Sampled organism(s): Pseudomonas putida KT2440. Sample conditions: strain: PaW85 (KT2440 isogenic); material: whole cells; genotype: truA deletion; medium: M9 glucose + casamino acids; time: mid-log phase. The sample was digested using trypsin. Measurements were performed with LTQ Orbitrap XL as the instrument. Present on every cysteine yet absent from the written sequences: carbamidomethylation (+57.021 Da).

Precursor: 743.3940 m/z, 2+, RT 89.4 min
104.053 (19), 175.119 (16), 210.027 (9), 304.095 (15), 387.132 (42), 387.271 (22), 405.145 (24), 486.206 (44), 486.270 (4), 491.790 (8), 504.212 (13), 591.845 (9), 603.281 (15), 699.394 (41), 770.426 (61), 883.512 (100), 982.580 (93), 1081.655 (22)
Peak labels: y5 486.270, y7 699.394, y8 770.426, y9 883.512, y10 982.580, y10^2 491.790, y11 1081.655, y12^2 591.845, b3 304.095, b4 405.145, b5 504.212, b6 603.281, b4-18 387.132, b5-18 486.206, immonium M 104.053
Shortlist: {"DGMTVVIAGRPNAGK": "99%"}
PTMs: none
Chemical formula: C62H108N20O20S
Theoretical neutral mass: 1484.7769 Da
Explained intensity: 92%
Bond coverage: 7 of 14
Source protein: tRNA modification GTPase MnmE (mnmE, P0A175)
Protein positions: 215-229
Taxon: Pseudomonas putida
Stretches of unproven order: D1-M3, G9-R10, P11-K15